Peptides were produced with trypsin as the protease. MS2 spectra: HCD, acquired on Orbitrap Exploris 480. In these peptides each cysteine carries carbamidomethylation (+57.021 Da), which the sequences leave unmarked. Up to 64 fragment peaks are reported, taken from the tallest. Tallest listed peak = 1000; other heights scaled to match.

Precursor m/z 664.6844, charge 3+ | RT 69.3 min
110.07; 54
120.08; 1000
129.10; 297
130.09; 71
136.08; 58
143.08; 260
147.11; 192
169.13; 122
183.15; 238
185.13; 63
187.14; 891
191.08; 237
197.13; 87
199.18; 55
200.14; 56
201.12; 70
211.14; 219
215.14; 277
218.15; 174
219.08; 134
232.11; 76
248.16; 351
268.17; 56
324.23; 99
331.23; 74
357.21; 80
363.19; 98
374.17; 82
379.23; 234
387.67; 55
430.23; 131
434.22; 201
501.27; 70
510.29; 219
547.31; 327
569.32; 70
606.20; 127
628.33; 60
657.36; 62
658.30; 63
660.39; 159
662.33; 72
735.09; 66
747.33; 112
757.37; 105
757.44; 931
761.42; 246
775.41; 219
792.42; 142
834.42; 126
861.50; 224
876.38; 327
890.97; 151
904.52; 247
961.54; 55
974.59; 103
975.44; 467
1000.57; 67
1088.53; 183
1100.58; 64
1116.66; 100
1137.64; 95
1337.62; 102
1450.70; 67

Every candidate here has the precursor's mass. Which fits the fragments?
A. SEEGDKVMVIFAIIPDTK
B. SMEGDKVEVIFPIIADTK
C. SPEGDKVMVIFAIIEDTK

The peptide is SMEGDKVEVIFPIIADTK (B). Ion types: b and y; matched: 10 for A, 16 for B and 3 for C.

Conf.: near certain
Assigned peaks:
F immonium 120.08
y1-H2O 129.10
y1-NH3 130.09
y1 147.11
int PI-CO 183.15
int IA 185.13
a2 191.08
int PI 211.14
b2 219.08
y2 248.16
int PII 324.23
int KVE 357.21
y3 363.19
b7++ 374.17
y7++ 379.23
y4 434.22
int PIIAD 510.29
y5 547.31
y6 660.39
b7 747.33
y7 757.44
b8 876.38
y8 904.52
b9 975.44
y9-NH3 1000.57
b10 1088.53
y10 1116.66